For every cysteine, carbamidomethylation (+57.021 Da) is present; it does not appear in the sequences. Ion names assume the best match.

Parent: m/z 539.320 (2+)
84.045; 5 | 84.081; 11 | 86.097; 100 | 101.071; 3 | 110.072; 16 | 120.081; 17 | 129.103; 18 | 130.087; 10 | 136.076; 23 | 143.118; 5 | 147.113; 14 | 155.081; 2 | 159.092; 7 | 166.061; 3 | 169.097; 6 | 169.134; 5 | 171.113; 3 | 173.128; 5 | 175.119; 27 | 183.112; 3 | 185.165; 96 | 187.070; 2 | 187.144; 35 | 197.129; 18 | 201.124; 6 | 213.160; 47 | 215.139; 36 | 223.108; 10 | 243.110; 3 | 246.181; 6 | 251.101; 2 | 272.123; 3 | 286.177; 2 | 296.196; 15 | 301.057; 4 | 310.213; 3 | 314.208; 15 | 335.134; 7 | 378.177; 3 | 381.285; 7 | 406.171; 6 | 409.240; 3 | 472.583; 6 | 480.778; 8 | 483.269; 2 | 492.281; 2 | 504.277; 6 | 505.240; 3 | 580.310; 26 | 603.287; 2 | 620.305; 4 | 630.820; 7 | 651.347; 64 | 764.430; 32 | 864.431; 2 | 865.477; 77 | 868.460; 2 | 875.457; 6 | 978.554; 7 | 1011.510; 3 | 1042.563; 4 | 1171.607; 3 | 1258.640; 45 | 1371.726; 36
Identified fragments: imm(K-NH3) (84.08), imm(L/I) (86.10), y1-H2O (129.10), y1-NH3 (130.09), imm(Y) (136.08), y1 (147.11), a2 (185.17), int(LT-CO) (187.14), int(LT-H2O) (197.13), b2 (213.16), int(LT) (215.14), int(AGN) (243.11), y2 (246.18), int(TLA) (286.18), b3-H2O (296.20), b3 (314.21), int(GNY) (335.13), int(AGNY) (406.17), y3 (409.24), y9-H2O++ (480.78), y5 (580.31), y6 (651.35), y7 (764.43), y8 (865.48), y9 (978.55)
Proposed peptide: VLTLAGNYVK (0.99)
Molecular formula: C50H84N12O14
Share of listed intensity explained: 71%
Bond coverage: 8 of 9
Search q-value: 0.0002
Taxon: Sordaria macrospora

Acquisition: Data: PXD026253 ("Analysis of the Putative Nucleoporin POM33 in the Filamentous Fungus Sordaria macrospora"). Organism(s): Sordaria macrospora. The sample: material: mycelium; medium: biomalt maize medium (BMM), liquid; time: 3 days growth; extract: anti-TagRFP-T pulldown, in-gel tryptic digest. Proteins were cut into peptides with trypsin. These spectra were measured on Q Exactive HF. Where isotope peaks gave a fragment's charge, it was converted to its singly charged m/z.